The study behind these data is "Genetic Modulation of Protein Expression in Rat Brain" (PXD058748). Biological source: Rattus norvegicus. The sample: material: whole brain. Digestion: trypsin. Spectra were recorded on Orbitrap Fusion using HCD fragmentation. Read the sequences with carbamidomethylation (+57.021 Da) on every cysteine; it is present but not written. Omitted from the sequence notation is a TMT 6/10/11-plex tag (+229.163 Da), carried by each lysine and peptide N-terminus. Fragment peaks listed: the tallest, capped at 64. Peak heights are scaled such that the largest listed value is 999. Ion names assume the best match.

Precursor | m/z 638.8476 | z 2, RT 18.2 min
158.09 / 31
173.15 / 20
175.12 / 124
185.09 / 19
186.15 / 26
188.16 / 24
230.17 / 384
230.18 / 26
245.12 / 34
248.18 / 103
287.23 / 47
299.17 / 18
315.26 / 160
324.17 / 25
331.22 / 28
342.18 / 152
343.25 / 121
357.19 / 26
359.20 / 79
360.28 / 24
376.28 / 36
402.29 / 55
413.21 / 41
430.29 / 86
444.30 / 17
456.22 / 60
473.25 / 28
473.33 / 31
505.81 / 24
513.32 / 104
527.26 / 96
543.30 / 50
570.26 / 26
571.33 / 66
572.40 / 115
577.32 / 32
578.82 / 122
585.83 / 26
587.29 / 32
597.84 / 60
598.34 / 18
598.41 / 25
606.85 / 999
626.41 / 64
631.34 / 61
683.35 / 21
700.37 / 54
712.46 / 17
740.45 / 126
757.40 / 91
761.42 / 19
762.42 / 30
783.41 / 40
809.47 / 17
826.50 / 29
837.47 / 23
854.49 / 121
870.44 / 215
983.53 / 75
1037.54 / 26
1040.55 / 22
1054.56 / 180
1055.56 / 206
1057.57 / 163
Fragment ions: y1 (175.12), y3 (359.20), y4 (473.25), y5 (587.29), y6 (700.37), b1 (343.25), b2 (430.29), b3 (577.32), y1-NH3 (158.09), y2-NH3 (245.12), y3-NH3 (342.18), y4-NH3 (456.22), y5-NH3 (570.26), y6-NH3 (683.35), y7-CH4SO (783.41), y8-CH4SO (870.44), b3-CH4SO (513.32), b4-CH4SO (626.41), b5-CH4SO (740.45), b6-CH4SO (854.49), a1 (315.26), a2 (402.29), prec-CH4SO++ (606.85), intact tag (230.17)
Plausible peptides:
1. ISM(ox)INNPSR (very high, 99%)
Modified residues: oxidation on M3; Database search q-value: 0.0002